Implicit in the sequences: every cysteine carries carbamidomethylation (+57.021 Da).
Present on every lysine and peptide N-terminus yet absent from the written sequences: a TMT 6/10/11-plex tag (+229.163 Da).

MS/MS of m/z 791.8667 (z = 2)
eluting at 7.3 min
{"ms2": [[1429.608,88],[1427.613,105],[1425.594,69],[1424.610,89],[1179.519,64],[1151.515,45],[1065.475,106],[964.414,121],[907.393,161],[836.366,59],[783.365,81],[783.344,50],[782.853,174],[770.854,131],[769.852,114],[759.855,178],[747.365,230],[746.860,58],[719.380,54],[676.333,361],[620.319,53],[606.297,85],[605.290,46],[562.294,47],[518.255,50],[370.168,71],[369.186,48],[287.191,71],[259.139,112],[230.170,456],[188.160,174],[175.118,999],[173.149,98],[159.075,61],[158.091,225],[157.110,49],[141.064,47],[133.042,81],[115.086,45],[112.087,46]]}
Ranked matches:
- GACSAACGGGTQTR (0.99)
Monoisotopic mass: 1581.7191 Da
Precursor mass error: -0.1 ppm
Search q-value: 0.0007
What each peak is:
- 112.087: imm R-NH3
- 133.042: imm C(cam)
- 141.064: int(SA-H2O)
- 157.110: y1-H2O+
- 158.091: y1-NH3+
- 159.075: int(SA)
- 175.118: y1+
- 230.170: cleaved tag
- 259.139: y2-NH3+
- 287.191: b1+
- 518.255: b3+
- 562.294: y5+
- 605.290: b4+
- 676.333: b5+
- 747.365: b6+
- 782.853: parent-H2O++
- 783.344: parent-NH3++
- 836.366: y8+
- 907.393: b7+
- 964.414: b8+
- 1065.475: y11+
- 1151.515: a11+
- 1179.519: b11+

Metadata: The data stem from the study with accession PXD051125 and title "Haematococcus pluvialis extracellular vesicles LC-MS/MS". The study profiles the proteins of extracellular vesicles isolated from the culture medium of the microalga Haematococcus pluvialis at three growth stages (green vegetative motile, green nonmotile, red nonmotile cyst), grown under high light and sodium acetate stress. Two biological replicates per stage were TMT-labelled, pooled, and fractionated by HPLC before LC-MS/MS. Recorded for this sample: organism: Haematococcus pluvialis; material: extracellular vesicles from culture medium; treatment: high light (350 µmol/m2/s) and sodium acetate (45 mM) stress; extract: exosome protein extraction kit, tryptic peptides; method: TMT labelling, HPLC fractionation, LC-MS/MS. Proteins were subjected to digestion with trypsin.